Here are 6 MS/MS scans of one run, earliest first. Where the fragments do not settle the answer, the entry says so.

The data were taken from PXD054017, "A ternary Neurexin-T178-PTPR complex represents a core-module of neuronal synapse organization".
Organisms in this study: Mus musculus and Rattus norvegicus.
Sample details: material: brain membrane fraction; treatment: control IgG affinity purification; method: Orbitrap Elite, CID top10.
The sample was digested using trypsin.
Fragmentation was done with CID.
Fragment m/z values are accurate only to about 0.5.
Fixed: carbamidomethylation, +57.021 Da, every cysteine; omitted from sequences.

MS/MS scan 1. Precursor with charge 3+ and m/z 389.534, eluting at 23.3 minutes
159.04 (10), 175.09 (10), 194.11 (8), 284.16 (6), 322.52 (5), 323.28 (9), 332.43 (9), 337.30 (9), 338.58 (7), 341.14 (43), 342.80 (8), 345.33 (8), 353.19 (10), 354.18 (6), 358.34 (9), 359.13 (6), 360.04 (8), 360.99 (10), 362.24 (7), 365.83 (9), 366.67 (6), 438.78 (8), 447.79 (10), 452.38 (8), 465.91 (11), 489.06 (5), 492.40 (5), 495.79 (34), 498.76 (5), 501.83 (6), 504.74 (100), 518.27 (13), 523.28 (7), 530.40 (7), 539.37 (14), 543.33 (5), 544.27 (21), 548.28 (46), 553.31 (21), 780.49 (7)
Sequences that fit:
#1 ASNLHTGVPS[Formyl]R 0.85
Modified residues: formylation on S10 | Monoisotopic mass: 1165.5840 Da | Share of listed intensity explained: 55% | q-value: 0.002 | Source protein: Immunoglobulin kappa chain variable 15-103 (Igkv15-103, A0A140T8P3)
Fragment assignments: {"b2": 159.04, "y1": 175.09, "b7-18^2": 332.43, "b7^2": 341.14, "y8^2": 447.79, "y9-18^2": 495.79, "y9^2": 504.74, "b5": 523.28, "y10-18^2": 539.37, "y5": 543.33, "y10^2": 548.28, "b8": 780.49}

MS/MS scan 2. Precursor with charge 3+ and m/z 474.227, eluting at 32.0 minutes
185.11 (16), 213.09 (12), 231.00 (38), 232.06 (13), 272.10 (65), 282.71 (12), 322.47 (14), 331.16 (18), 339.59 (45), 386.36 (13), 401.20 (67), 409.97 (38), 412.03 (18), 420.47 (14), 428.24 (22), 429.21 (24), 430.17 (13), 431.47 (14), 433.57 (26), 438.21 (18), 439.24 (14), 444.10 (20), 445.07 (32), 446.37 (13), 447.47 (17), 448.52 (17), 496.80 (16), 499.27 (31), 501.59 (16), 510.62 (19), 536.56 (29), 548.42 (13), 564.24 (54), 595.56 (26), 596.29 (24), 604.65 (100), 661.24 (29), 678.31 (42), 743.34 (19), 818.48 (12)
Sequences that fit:
#1 VITNAN[Deamidated]ENYEPR 0.85
#2 VITN[Deamidated]ANENYEPR 0.10
Modified residues: deamidation on N6 | Monoisotopic mass: 1419.6630 Da | Share of listed intensity explained: 52% | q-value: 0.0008
Fragment assignments (top candidate): {"a2": 185.11, "b2": 213.09, "y2": 272.10, "y4^2": 282.71, "y5^2": 339.59, "y3": 401.20, "b4": 428.24, "b8^2": 429.21, "b5": 499.27, "y4": 564.24, "y10^2": 604.65, "y5-17 or y11^2": 661.24, "y5": 678.31, "b7": 743.34}

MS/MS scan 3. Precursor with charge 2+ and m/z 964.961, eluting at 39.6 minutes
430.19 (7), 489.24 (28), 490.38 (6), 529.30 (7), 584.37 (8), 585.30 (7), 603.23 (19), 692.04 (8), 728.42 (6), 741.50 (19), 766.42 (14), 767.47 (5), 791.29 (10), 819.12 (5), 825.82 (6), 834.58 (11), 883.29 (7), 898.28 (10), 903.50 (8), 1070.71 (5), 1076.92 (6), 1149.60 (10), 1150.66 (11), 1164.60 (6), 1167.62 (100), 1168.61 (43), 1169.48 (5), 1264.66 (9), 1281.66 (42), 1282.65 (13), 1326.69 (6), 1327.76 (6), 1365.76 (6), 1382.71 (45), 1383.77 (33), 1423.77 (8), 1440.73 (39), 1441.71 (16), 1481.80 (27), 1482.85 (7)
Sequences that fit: not identified

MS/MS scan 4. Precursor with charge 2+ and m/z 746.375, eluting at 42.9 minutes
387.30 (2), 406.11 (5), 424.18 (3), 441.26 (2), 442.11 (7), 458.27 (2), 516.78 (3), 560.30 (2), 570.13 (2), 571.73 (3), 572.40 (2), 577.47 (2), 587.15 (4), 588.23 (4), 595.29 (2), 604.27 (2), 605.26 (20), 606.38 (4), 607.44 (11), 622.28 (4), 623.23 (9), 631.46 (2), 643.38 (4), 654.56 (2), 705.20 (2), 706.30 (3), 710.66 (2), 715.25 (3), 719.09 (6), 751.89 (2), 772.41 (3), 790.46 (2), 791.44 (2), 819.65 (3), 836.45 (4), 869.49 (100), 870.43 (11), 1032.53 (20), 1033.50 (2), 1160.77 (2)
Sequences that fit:
#1 Q[Deamidated]TTQYPEANALVR 0.75
#2 QTTQYPEANALVR with an M+1 precursor 0.20
#3 QTTQ[Deamidated]YPEANALVR 0.05
Fragment assignments (top candidate): {"y3": 387.30, "b4-18": 442.11, "y4": 458.27, "y9^2": 516.78, "y5": 572.40, "b5-18": 605.26, "b5-18+i": 606.38, "y11-18^2": 622.28, "b5": 623.23, "y11^2": 631.46, "y6": 643.38, "y7": 772.41, "y8": 869.49, "y8+i": 870.43, "y9": 1032.53, "y9+i": 1033.50}

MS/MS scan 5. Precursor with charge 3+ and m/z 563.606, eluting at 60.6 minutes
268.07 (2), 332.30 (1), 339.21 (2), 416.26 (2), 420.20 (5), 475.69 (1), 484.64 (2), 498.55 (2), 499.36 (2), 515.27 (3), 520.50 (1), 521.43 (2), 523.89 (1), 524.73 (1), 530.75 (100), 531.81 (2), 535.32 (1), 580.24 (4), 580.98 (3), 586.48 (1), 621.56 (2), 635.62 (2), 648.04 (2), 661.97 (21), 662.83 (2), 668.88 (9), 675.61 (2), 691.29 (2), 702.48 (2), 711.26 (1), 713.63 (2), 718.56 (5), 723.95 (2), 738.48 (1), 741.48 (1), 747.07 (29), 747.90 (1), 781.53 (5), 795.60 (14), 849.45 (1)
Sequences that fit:
#1 VPGLYYFT[Formyl]YHASSR 0.55
#2 VPGLYYFTYHASS[Formyl]R 0.15
#3 VPGLYYFTYHAS[Formyl]SR 0.15
Fragment assignments (top candidate): {"a4": 339.21, "y4": 420.20, "y13^3": 530.75, "y9^2": 580.24, "b10^2": 635.62, "y10^2 or b11-18^2": 661.97, "y6-18": 702.48, "y11^2": 718.56, "y12^2": 747.07, "y13^2": 795.60}

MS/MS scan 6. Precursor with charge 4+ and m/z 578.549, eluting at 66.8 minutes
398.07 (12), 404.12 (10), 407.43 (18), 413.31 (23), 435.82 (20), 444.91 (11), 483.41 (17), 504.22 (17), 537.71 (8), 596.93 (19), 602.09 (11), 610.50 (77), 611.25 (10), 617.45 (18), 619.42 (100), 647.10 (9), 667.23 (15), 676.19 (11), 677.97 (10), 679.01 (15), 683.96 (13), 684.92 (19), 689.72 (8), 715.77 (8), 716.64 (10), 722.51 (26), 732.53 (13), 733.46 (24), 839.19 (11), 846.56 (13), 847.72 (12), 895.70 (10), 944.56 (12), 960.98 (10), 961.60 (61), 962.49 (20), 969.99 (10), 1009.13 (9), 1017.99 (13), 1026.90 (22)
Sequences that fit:
#1 IITHPNFNGNT[Formyl]LDNDIMLIK 0.10
#2 IIT[Formyl]HPNFNGNTLDNDIMLIK 0.10
#3 [Formyl]-IITHPNFNGNTLDNDIMLIK 0.05
Fragment assignments (top candidate): {"b11-18^2": 610.50, "y5": 617.45, "b11^2": 619.42, "b12^2": 676.19, "y6": 732.53, "b13^2 or y19^3": 733.46, "y7": 846.56, "y8-17": 944.56, "b17-18^2": 960.98, "y8": 961.60, "y8+i": 962.49, "b17^2": 969.99}